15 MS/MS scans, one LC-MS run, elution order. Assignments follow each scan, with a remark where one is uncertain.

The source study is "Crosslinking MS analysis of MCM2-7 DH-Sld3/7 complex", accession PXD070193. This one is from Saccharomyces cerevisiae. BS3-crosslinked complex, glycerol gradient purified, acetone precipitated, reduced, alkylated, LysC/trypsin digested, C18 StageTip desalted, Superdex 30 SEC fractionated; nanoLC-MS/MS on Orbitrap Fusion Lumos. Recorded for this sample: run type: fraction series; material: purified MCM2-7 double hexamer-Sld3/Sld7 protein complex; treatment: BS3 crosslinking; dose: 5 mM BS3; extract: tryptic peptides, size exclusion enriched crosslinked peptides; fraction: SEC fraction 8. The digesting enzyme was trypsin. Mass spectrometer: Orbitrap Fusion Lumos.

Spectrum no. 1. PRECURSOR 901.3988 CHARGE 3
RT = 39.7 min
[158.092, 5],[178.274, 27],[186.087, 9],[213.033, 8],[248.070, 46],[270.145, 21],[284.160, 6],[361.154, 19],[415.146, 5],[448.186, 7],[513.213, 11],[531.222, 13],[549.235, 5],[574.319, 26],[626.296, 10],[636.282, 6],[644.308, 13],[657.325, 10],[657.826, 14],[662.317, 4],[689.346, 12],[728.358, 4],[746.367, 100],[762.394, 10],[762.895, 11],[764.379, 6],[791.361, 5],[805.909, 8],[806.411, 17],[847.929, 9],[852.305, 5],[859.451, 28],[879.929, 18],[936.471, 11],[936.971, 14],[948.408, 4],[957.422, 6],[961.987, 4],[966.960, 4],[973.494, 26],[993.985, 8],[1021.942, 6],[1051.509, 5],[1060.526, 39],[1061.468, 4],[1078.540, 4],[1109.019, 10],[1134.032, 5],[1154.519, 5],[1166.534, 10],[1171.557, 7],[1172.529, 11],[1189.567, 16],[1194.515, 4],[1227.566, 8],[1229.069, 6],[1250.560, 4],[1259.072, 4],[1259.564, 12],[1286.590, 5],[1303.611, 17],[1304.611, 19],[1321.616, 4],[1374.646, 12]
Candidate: no reliable match

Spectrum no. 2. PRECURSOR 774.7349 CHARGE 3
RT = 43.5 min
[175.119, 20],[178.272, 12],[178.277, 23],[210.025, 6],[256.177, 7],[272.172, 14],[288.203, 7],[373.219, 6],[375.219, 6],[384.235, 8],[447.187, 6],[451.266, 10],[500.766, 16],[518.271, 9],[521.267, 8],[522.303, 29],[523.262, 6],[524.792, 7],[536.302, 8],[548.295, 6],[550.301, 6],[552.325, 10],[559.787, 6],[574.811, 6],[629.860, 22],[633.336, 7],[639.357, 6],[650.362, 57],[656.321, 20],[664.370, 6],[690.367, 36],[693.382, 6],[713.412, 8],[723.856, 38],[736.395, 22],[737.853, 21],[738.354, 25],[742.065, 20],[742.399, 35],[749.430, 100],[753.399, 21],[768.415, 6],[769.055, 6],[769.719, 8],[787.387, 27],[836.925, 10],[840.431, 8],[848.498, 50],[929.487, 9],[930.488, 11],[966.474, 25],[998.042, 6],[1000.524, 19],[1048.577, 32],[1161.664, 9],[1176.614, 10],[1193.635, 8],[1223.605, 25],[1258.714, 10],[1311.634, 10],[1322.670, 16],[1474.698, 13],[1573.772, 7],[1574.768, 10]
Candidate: TKRPVMSEAVN[Ammonia-loss]DYVVQAYIR
Match confidence: likely
Ions assigned:
175.12 → y1
288.20 → y2
375.22 → y6 2+
447.19 → int. VMSE
451.27 → y3
500.77 → b9 2+
522.30 → y4
550.30 → b10 2+
633.34 → y5-NH3
650.36 → y5
656.32 → b12 2+
713.41 → b6
737.85 → b13 2+
738.35 → b13 2+ isotope
749.43 → y6
769.06 → p-NH3 3+
787.39 → b14 2+
836.93 → b15 2+
848.50 → y7
929.49 → b8
1000.52 → b9
1223.61 → y10
1311.63 → b12
1322.67 → y11
1474.70 → b13
1573.77 → b14
1574.77 → b14 isotope

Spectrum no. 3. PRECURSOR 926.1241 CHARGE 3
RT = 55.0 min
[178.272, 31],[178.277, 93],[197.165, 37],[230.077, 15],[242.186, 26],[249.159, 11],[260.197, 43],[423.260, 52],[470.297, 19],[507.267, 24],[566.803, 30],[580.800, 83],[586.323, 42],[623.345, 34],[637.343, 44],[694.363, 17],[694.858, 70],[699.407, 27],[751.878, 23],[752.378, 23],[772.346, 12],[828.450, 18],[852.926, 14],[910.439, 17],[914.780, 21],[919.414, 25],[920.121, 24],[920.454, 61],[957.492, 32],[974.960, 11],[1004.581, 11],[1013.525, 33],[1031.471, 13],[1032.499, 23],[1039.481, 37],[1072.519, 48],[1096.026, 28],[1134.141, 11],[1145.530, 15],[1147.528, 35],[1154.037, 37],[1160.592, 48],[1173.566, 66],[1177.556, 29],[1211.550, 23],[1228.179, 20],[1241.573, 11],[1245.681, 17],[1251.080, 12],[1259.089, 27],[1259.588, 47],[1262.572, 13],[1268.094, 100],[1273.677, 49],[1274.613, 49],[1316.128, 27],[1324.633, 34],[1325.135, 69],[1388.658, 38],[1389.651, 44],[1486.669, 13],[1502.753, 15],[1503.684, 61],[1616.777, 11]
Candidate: KILDEREEFINN[Deamidated]TTDEELYYIK
Match confidence: likely
Also possible: KILDEREEFIN[Deamidated]NTTDEELYYIK [unlikely]
Too few site-determining ions to place the modification firmly.
Ions assigned under the best match:
230.08 → int. NN[Deamidated]
242.19 → b2
260.20 → y2
423.26 → y3
470.30 → b4
507.27 → b8 2+
580.80 → b9 2+
586.32 → y4
637.34 → b10 2+
694.36 → b11 2+
699.41 → y5
751.88 → b12 2+
752.38 → b12 2+ isotope
828.45 → y6
852.93 → b14 2+
910.44 → b15 2+
920.12 → p-H2O 3+
920.45 → p-NH3 3+
957.49 → y7
974.96 → b16 2+
1013.53 → b8
1039.48 → b17 2+
1072.52 → y8
1096.03 → b18 2+
1145.53 → y18-NH3 2+
1154.04 → y18 2+
1160.59 → b9
1173.57 → y9
1177.56 → b19 2+
1211.55 → y19 2+
1245.68 → a10
1259.09 → b20 2+
1259.59 → y20-NH3 2+
1268.09 → y20 2+
1273.68 → b10
1274.61 → y10
1316.13 → y21-NH3 2+
1324.63 → y21 2+
1325.14 → y21 2+ isotope
1389.65 → y11
1486.67 → y12-NH3
1502.75 → b12
1503.68 → y12
1616.78 → y13

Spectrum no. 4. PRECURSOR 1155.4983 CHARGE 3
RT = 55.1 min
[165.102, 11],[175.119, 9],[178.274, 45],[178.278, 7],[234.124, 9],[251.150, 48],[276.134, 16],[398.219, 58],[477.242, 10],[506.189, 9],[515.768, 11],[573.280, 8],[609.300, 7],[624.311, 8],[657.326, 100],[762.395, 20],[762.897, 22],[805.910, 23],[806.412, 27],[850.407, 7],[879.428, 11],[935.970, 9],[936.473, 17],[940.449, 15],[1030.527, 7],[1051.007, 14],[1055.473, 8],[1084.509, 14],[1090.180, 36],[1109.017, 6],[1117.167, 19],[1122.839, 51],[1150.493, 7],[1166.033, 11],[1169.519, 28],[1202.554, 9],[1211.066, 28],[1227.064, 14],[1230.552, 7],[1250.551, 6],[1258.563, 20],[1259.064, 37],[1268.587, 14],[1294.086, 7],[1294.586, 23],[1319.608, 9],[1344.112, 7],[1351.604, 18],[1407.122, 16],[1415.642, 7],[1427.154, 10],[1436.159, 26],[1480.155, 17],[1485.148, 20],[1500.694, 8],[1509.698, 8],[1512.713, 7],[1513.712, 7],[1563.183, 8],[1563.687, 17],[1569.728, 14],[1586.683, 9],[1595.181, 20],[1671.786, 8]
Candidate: FQDDEQNAGEDDN[Deamidated]DIM[Oxidation]SPLPADEEAELQRR
Match confidence: probable
Ions assigned:
175.12 → y1
276.13 → b2
506.19 → b4
515.77 → y8 2+
573.28 → y9 2+
657.33 → y11 2+
762.40 → y13 2+
762.90 → y13 2+ isotope
805.91 → y14 2+
806.41 → y14 2+ isotope
879.43 → y15 2+
935.97 → y16 2+
936.47 → y16 2+ isotope
1030.53 → y8
1051.01 → y18 2+
1166.03 → y20 2+
1227.06 → y22-CH4SO 2+
1230.55 → y21 2+
1250.55 → y22-NH3 2+
1259.06 → y22 2+
1294.59 → y23 2+
1351.60 → y24 2+
1407.12 → y25-NH3 2+
1415.64 → y25 2+
1480.16 → y26 2+
1563.18 → y28-CH4SO 2+
1563.69 → y28-CH4SO 2+ isotope
1586.68 → y28-NH3 2+
1595.18 → y28 2+

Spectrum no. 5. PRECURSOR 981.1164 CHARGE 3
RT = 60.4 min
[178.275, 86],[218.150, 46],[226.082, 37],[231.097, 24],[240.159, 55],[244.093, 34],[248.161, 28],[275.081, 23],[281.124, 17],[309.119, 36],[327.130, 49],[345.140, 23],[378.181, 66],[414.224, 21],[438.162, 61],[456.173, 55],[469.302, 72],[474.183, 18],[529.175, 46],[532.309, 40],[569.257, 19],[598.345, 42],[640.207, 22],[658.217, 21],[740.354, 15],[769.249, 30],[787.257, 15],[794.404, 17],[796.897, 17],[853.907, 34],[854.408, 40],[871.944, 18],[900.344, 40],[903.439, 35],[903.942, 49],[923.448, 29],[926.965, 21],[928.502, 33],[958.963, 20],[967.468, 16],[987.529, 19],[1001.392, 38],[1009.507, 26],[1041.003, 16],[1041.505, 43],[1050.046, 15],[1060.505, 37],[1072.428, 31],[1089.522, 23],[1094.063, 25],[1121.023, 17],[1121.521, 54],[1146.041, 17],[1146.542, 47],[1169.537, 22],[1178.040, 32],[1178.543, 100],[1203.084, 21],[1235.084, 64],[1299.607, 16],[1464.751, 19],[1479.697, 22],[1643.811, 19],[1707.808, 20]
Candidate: ENTELNC[Carbamidomethyl]FQVDLTM[Oxidation]K[Acetyl]HEFDGQVTK
Match confidence: probable
Ions assigned:
226.08 → b2-H2O
244.09 → b2
248.16 → y2
327.13 → b3-H2O
345.14 → b3
456.17 → b4-H2O
474.18 → b4
532.31 → y5
569.26 → b5-H2O
794.40 → y7
853.91 → y14 2+
854.41 → y14 2+ isotope
903.44 → y15 2+
903.94 → y15 2+ isotope
923.45 → y8
958.96 → y16-NH3 2+
967.47 → y16 2+
1041.00 → y17 2+
1060.51 → y9
1121.02 → y18 2+
1146.04 → y19-CH4SO 2+
1169.54 → y19-NH3 2+
1178.04 → y19 2+

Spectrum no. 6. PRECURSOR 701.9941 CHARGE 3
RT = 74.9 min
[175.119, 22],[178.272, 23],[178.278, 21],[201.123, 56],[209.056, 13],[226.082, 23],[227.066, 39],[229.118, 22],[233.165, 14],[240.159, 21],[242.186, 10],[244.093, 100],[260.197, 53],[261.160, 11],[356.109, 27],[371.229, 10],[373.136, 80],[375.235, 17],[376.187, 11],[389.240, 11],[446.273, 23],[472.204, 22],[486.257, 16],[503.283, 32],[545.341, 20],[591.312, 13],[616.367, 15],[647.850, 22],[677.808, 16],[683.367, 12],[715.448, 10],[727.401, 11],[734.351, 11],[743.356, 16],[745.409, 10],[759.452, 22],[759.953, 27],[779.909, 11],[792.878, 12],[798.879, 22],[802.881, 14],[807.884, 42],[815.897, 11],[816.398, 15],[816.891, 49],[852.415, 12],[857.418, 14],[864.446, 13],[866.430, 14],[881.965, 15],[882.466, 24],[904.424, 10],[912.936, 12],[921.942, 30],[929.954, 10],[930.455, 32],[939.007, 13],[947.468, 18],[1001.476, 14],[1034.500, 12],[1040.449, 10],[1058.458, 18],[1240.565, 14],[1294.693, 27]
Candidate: DQEVFLNSLSSDEINELK, carrying an aluminium ion in place of three protons (+23.958 Da) at an undetermined site
Match confidence: probable
Ions assigned:
201.12 → int. SL
226.08 → b2-H2O
227.07 → b2-NH3
229.12 → int. EV
233.17 → int. FL-CO
242.19 → y2-H2O
244.09 → b2
260.20 → y2
261.16 → int. FL
356.11 → b3-NH3
371.23 → y3-H2O
373.14 → b3
376.19 → int. EVF
389.24 → y3
472.20 → b4
486.26 → y4-NH3
503.28 → y4
616.37 → y5
677.81 → y12-H2O 2+
727.40 → y6-H2O
734.35 → y13-H2O 2+
743.36 → y13 2+
745.41 → y6
807.88 → y14-H2O 2+
816.89 → y14 2+
857.42 → y15-H2O 2+
866.43 → y15 2+
921.94 → y16-H2O 2+
1040.45 → y9-H2O
1058.46 → y9
1240.57 → y11-H2O

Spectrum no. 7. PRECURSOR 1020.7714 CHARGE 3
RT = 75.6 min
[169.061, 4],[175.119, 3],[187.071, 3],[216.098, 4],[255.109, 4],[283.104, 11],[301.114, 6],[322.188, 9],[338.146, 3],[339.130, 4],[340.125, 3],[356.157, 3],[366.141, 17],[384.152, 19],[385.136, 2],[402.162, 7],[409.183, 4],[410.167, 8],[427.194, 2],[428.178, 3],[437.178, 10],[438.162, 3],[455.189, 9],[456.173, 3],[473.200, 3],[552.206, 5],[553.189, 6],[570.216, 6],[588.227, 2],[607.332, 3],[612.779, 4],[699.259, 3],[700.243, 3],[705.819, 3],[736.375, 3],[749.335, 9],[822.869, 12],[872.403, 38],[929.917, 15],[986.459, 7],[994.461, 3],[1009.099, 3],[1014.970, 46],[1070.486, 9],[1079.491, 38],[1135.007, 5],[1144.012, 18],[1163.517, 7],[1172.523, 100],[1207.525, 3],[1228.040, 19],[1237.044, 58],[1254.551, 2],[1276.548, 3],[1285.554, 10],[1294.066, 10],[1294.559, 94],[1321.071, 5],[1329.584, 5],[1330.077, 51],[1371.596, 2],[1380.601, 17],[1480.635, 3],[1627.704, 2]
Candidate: EGNTAN[Deamidated]EGEEGLDVFSWTEEEEREFR
Match confidence: confident
Ions assigned:
169.06 → b2-H2O
175.12 → y1
187.07 → b2
216.10 → int. NT
283.10 → b3-H2O
301.11 → b3
322.19 → y2
384.15 → b4-H2O
385.14 → b4-NH3
402.16 → b4
455.19 → b5-H2O
456.17 → b5-NH3
473.20 → b5
570.22 → b6-H2O
588.23 → b6
607.33 → y4
612.78 → y9 2+
699.26 → b7-H2O
700.24 → b7-NH3
705.82 → y10 2+
736.38 → y5
749.34 → y11 2+
822.87 → y12 2+
872.40 → y13 2+
929.92 → y14 2+
986.46 → y15 2+
994.46 → y7
1014.97 → y16 2+
1070.49 → y17-H2O 2+
1079.49 → y17 2+
1135.01 → y18-H2O 2+
1144.01 → y18 2+
1163.52 → y19-H2O 2+
1172.52 → y19 2+
1207.53 → y9-NH3
1228.04 → y20-H2O 2+
1237.04 → y20 2+
1285.55 → y21-H2O 2+
1294.56 → y21 2+
1321.07 → y22-H2O 2+
1330.08 → y22 2+
1371.60 → y23-H2O 2+
1380.60 → y23 2+
1480.64 → y11-NH3
1627.70 → y12-NH3

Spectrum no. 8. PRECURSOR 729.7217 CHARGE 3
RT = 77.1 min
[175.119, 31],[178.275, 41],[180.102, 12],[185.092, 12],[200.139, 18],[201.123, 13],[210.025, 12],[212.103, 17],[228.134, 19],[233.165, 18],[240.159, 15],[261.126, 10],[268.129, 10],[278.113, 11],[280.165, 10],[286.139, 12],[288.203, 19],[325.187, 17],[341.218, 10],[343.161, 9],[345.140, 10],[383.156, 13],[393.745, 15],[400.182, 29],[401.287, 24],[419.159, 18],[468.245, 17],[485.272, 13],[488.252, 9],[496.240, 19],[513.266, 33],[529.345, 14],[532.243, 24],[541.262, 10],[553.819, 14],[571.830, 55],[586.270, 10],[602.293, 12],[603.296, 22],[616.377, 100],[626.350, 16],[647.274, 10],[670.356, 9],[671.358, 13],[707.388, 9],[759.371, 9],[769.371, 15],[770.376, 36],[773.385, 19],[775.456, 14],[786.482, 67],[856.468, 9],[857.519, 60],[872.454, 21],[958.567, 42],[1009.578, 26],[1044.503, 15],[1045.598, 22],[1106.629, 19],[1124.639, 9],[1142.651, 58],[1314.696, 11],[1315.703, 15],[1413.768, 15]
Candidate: GDINILM[Oxidation]VGDPSTAK[Acetyl]SQLLR as its M+1 isotope
Match confidence: confident
Ions assigned:
175.12 → y1
185.09 → int. PS
200.14 → int. IN-CO
228.13 → int. IN
261.13 → int. LM[Oxidation]
268.13 → b3-H2O
286.14 → b3
288.20 → y2
341.22 → int. INI
343.16 → int. DIN
383.16 → b4-NH3
393.75 → y6 2+
400.18 → b4
401.29 → y3
419.16 → int. M[Oxidation]VGD
485.27 → a5
488.25 → int. NILM[Oxidation]
496.24 → b5-NH3
513.27 → b5
529.35 → y4
571.83 → y10 2+
616.38 → y5
626.35 → b6
707.39 → y13 2+
773.39 → b7
786.48 → y6
857.52 → y7
872.45 → b8
958.57 → y8
1044.50 → b10
1045.60 → y9
1124.64 → y10-H2O
1142.65 → y10
1314.70 → y12
1315.70 → y12 isotope
1413.77 → y13

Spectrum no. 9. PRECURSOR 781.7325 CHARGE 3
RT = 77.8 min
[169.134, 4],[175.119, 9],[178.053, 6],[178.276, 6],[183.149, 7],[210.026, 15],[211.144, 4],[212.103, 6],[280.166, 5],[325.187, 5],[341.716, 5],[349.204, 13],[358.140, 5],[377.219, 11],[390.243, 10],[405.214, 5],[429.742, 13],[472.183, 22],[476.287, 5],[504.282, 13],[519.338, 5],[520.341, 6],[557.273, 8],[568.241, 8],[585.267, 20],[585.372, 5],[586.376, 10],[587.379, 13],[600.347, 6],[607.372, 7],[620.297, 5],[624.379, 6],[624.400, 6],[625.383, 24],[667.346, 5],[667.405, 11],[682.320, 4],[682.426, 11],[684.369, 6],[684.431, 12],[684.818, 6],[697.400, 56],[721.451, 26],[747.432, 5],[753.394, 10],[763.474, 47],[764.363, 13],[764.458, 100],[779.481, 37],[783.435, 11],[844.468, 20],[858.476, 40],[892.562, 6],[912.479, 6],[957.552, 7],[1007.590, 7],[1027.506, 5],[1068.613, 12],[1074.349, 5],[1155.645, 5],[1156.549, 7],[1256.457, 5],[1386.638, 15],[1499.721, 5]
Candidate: DALREVVEDETELFPPNLTR
Match confidence: confident
Ions assigned:
175.12 → y1
325.19 → int. PNL
349.20 → y6 2+
600.35 → y5
620.30 → b11-H2O 2+
667.35 → b6-NH3
684.37 → b6
684.82 → b12-H2O 2+
697.40 → y6
783.44 → b7
844.47 → y7
912.48 → b8
957.55 → y8
1027.51 → b9
1156.55 → b10
1386.64 → b12
1499.72 → b13

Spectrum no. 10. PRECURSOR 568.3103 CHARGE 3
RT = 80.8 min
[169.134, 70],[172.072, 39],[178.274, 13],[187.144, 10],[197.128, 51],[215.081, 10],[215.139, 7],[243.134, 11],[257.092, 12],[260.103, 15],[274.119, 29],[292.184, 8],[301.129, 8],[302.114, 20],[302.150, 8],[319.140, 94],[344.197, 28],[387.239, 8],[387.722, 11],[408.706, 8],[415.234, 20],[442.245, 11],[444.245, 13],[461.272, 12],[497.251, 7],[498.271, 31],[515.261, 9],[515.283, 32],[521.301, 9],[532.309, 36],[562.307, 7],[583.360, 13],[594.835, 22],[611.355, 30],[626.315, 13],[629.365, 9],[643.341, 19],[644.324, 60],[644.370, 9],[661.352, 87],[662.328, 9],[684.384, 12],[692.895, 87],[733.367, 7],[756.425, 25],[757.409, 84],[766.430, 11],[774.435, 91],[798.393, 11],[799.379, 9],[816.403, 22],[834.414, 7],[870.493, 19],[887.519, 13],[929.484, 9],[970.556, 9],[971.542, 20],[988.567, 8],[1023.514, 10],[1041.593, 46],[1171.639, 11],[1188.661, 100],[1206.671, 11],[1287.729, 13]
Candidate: NGFPVFAT[Dehydrated]IIEANSIK
Match confidence: probable
Ions assigned:
169.13 → int. PV-CO
172.07 → b2
197.13 → int. PV
215.14 → int. IE-CO
243.13 → int. IE
301.13 → b3-H2O
302.11 → b3-NH3
302.15 → int. GFP
319.14 → b3
344.20 → int. FPV
387.72 → y7 2+
415.23 → int. PVFA
444.25 → y4-NH3
461.27 → y4
497.25 → b5-H2O
498.27 → int. PVFAT[Dehydrated]
515.26 → b5
515.28 → y5-NH3
521.30 → y10 2+
532.31 → y5
562.31 → p-H2O 3+
594.84 → y11 2+
611.36 → int. PVFAT[Dehydrated]I
643.34 → y6-H2O
644.32 → b6-H2O
644.37 → y12 2+
661.35 → y6
662.33 → b6
684.38 → y13-NH3 2+
692.90 → y13 2+
733.37 → b7
756.43 → y7-H2O
757.41 → y7-NH3
766.43 → y14 2+
774.44 → y7
798.39 → b8-H2O
799.38 → b8-NH3
816.40 → b8
870.49 → y8-NH3
887.52 → y8
929.48 → b9
970.56 → y9
1041.59 → y10
1171.64 → y11-NH3
1188.66 → y11
1287.73 → y12

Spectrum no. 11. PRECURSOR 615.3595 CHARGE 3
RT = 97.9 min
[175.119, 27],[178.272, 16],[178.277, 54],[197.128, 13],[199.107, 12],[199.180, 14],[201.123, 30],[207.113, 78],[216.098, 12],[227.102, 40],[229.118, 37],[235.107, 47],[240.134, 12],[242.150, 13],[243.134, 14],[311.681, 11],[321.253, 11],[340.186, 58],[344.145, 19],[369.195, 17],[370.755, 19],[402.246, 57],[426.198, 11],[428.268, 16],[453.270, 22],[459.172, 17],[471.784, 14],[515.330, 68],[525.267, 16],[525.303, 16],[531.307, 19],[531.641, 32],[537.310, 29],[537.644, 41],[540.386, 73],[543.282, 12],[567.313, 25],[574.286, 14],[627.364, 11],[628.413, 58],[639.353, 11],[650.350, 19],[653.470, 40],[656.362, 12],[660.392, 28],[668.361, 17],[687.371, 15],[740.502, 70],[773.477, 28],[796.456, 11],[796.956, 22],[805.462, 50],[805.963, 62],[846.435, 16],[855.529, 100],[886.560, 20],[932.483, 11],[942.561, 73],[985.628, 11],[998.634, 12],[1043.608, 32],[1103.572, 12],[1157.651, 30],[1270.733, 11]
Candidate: LQFNETLSK[Acetyl]LILGGLR
Match confidence: possible
Ions assigned:
175.12 → y1
242.15 → b2
402.25 → y4
515.33 → y5
543.28 → b9-H2O 2+
628.41 → y6
656.36 → b11-H2O 2+
846.44 → b7
998.63 → y9
1103.57 → b9

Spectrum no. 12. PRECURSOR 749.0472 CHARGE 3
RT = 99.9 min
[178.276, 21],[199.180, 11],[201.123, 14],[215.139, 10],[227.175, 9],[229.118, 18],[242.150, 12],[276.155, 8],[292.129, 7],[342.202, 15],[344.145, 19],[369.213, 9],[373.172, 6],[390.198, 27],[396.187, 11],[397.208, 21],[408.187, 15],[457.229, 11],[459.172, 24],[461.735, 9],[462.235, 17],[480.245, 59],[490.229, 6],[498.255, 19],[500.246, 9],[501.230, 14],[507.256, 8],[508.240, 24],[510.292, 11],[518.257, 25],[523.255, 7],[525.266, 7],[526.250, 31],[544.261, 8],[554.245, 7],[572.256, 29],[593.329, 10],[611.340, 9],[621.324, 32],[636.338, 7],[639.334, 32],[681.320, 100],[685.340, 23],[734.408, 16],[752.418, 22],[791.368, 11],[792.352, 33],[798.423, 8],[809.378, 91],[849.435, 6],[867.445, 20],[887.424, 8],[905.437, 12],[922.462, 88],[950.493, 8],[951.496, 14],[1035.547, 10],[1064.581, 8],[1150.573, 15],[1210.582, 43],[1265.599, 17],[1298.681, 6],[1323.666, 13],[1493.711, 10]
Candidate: ELN[Ammonia-loss]SVIIDLDDILQYQNEK
Match confidence: likely
Ions assigned:
199.18 → int. II-CO
201.12 → int. ID-CO
215.14 → a2
227.18 → int. II
229.12 → int. ID
242.15 → int. LQ
276.16 → y2
292.13 → int. QY
342.20 → int. IID
344.15 → int. DLD
373.17 → y3-NH3
390.20 → y3
396.19 → y6-H2O 2+
397.21 → int. LN[Ammonia-loss]SV
457.23 → int. IDLD
459.17 → int. DLDD
461.74 → y7 2+
498.26 → a5
500.25 → y4-H2O
501.23 → y4-NH3
508.24 → b5-H2O
518.26 → y4
526.25 → b5
611.34 → a6
621.32 → b6-H2O
639.33 → b6
681.32 → y5
734.41 → b7-H2O
752.42 → b7
791.37 → y6-H2O
792.35 → y6-NH3
809.38 → y6
849.44 → b8-H2O
867.45 → b8
905.44 → y7-NH3
922.46 → y7
1035.55 → y8
1150.57 → y9
1210.58 → b11
1265.60 → y10
1323.67 → b12
1493.71 → y12

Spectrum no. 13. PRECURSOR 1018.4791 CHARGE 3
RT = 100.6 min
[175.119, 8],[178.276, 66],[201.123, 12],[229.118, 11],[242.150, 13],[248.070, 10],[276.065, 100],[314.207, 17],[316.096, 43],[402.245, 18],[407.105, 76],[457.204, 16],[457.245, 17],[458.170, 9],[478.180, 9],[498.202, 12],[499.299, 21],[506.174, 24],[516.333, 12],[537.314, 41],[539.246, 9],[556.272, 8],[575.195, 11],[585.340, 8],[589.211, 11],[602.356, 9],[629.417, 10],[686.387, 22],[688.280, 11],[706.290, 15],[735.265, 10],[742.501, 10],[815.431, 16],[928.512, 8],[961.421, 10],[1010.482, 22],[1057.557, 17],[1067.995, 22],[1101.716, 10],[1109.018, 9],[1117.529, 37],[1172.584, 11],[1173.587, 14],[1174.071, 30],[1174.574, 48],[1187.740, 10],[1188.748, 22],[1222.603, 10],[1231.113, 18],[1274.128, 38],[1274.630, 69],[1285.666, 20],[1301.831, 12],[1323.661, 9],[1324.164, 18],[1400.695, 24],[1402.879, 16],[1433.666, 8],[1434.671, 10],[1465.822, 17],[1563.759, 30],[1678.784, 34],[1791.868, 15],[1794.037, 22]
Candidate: DC[Carbamidomethyl]MVSLIVDNNLDYDLDEIETKFYK as its M+1 isotope
Match confidence: confident
Ions assigned:
201.12 → int. SL
229.12 → int. LD
248.07 → a2
276.07 → b2
314.21 → int. SLI
407.11 → b3
457.20 → int. DNNL
457.25 → y3
478.18 → a4
506.17 → b4
575.20 → b5-H2O
585.34 → y4
686.39 → y5
688.28 → b6-H2O
706.29 → b6
815.43 → y6
928.51 → y7
1010.48 → y16 2+
1057.56 → y8
1068.00 → y17 2+
1109.02 → y18-NH3 2+
1117.53 → y18 2+
1172.58 → y9
1173.59 → y9 isotope
1174.07 → y19 2+
1174.57 → y19 2+ isotope
1274.13 → y21 2+
1274.63 → y21 2+ isotope
1285.67 → y10
1323.66 → y22 2+
1324.16 → y22 2+ isotope
1400.70 → y11
1563.76 → y12
1678.78 → y13
1791.87 → y14

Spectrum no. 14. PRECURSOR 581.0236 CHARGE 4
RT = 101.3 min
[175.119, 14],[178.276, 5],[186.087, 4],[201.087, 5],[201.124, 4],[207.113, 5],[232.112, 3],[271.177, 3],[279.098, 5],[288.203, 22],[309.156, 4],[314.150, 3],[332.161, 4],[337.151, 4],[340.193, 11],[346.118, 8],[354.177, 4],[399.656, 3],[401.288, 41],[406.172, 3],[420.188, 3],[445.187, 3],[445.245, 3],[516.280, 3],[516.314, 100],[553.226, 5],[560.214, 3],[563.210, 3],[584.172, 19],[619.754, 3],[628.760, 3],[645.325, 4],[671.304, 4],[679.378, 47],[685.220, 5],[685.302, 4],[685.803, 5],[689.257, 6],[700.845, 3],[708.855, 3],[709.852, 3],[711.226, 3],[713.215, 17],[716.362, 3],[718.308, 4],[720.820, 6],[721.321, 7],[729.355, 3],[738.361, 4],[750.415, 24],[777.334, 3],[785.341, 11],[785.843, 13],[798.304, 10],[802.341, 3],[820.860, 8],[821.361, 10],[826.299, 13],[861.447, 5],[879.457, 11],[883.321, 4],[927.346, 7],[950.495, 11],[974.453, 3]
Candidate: ANC[Carbamidomethyl]VDEITPSFIAEAYDLLR with an aluminium ion in place of three protons (+23.958 Da); the site is not settled
Match confidence: probable
Ions assigned:
175.12 → y1
186.09 → b2
201.09 → int. AE
271.18 → y2-NH3
279.10 → int. YD
288.20 → y2
314.15 → int. PSF-H2O
332.16 → int. PSF
340.19 → y5 2+
346.12 → b3
401.29 → y3
445.19 → b4
445.25 → int. PSFI
516.28 → int. PSFIA
516.31 → y4
584.17 → b5
645.33 → int. PSFIAE
679.38 → y5
685.22 → a6
713.22 → b6
750.42 → y6
798.30 → a7
826.30 → b7
861.45 → y7-H2O
879.46 → y7
927.35 → b8
950.50 → y8

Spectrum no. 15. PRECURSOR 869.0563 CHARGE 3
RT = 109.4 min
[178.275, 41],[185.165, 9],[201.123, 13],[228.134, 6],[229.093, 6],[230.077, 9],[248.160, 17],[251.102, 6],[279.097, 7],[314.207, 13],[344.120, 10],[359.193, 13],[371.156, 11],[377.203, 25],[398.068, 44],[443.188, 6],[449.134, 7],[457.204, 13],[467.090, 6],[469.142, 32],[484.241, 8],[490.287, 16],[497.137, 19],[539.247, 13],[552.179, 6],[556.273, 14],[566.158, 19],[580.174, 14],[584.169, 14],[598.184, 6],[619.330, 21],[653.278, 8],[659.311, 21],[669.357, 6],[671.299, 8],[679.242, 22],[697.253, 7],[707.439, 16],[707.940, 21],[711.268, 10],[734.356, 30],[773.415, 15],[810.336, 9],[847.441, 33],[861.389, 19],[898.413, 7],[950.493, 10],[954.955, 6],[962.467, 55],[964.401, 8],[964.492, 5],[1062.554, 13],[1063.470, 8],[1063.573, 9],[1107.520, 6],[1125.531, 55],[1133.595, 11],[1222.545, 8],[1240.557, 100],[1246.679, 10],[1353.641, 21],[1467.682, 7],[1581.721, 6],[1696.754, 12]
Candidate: DC[Trioxidation]MVSLIVDNNLDYDLDEIETK
Match confidence: probable
Ions assigned:
201.12 → int. SL
228.13 → int. NL
229.09 → int. NN
230.08 → int. DN
248.16 → y2
251.10 → int. DY-CO
279.10 → int. DY
314.21 → int. SLI
344.12 → int. DNN
359.19 → y3-H2O
377.20 → y3
398.07 → b3
443.19 → int. VDNN
457.20 → int. DNNL
469.14 → a4
490.29 → y4
497.14 → b4
566.16 → b5-H2O
584.17 → b5
619.33 → y5
679.24 → b6-H2O
697.25 → b6
734.36 → y6
810.34 → b7
847.44 → y7
898.41 → y15 2+
954.96 → y16 2+
962.47 → y8
1107.52 → y9-H2O
1125.53 → y9
1222.55 → y10-H2O
1240.56 → y10
1353.64 → y11
1467.68 → y12
1581.72 → y13
1696.75 → y14